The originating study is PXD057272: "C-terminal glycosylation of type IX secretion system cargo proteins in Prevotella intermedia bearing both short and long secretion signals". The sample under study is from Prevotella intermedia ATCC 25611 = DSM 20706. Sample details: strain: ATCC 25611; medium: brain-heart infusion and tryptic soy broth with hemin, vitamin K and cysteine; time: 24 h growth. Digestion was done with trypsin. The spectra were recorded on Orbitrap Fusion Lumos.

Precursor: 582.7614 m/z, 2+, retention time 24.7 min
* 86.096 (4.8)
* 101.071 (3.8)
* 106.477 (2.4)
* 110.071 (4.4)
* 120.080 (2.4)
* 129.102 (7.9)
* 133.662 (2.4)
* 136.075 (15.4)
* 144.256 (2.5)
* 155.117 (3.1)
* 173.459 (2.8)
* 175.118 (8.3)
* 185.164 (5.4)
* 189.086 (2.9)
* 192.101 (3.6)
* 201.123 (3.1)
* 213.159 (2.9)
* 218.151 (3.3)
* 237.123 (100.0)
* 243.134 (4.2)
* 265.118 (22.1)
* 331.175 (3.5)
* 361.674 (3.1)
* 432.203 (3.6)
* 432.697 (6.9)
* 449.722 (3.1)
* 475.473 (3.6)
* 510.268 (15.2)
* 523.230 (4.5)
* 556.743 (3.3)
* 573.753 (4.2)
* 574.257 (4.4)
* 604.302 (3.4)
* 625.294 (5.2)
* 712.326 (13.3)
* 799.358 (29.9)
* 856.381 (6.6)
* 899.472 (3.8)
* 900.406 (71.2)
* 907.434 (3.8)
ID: TYTSSDSFTR
Estimated confidence: 99%
Error: -1.1 ppm; Neutral mass: 1163.508 Da
Peak annotations: 120.080 is imm(F), 136.075 is imm(Y), 175.118 is y(1), 189.086 is internal TS, 237.123 is a(2), 265.118 is b(2), 510.268 is y(4), 523.230 is y(9)-H2O++, 573.753 is precursor-H2O++, 574.257 is precursor-H2O++ 13C, 625.294 is y(5), 712.326 is y(6), 799.358 is y(7), 900.406 is y(8)